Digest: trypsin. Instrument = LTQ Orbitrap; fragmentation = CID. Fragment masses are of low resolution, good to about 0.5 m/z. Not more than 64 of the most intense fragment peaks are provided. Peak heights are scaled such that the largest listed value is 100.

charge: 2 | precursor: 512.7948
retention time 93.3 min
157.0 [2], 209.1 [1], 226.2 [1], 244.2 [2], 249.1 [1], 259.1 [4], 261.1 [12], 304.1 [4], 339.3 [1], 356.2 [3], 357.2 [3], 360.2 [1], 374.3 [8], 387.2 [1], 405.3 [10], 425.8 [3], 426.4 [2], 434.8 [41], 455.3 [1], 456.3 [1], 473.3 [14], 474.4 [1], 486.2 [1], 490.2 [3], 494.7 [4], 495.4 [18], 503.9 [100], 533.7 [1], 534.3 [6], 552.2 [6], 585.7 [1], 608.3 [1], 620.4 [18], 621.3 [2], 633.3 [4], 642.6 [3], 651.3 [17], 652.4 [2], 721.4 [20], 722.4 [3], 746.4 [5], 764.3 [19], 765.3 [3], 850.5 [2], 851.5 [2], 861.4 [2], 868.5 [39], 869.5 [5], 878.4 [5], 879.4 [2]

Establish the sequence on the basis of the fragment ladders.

Precursor (2+) at m/z 512.7948: neutral mass 1023.575 Da.

Reading from the C-terminal end, the y series starts at water plus a proton (19.018):
y2 261.1: +242.1 = possibly E + L/I, or K/Q + N
y3 374.3: +113.2 = L/I
y4 473.3: +99.0 = V
y5 620.4: +147.1 = F
y6 721.4: +101.0 = T
y7 868.5: +147.1 = F
Spacing between the final y ion and MH+: 156.1 = possibly R, or G + V

Stepping through the b ions from the N-terminus, beginning from a proton (1.007):
b? 157.0: +156.0 = possibly R, or G + V
b? 304.1: +147.1 = F
b? 405.3: +101.2 = T
b? 552.2: +146.9 = F
b? 651.3: +99.1 = V
b? 764.3: +113.0 = L/I
b? 878.4: +114.1 = N
The last b ion falls 128.2 short of MH+ minus water, which corresponds to K/Q

The steps fix {156.0}FTFVLN(K/Q), where a mass stands for residues that they leave open. L stands for leucine or isoleucine, which have the same mass.

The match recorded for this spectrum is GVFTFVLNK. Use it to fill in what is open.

The gap of 156.0 is GV, calculated 156.090.
Its calculated mass is 1023.575 Da, and the precursor gives 1023.575.

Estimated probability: 99%
Peak labels: 157.0 b2 | 244.2 y2-NH3 | 261.1 y2 | 304.1 b3 | 356.2 y3-H2O | 357.2 y3-NH3 | 374.3 y3 | 387.2 b4-H2O | 405.3 b4 | 434.8 y7(2+) | 473.3 y4 | 474.4 y4+i | 503.9 precursor-H2O(2+) | 534.3 b5-H2O | 552.2 b5 | 620.4 y5 | 621.3 y5+i | 633.3 b6-H2O | 651.3 b6 | 652.4 b6+i | 721.4 y6 | 722.4 y6+i | 746.4 b7-H2O | 764.3 b7 | 765.3 b7+i | 868.5 y7 | 869.5 y7+i | 878.4 b8 | 879.4 b8+i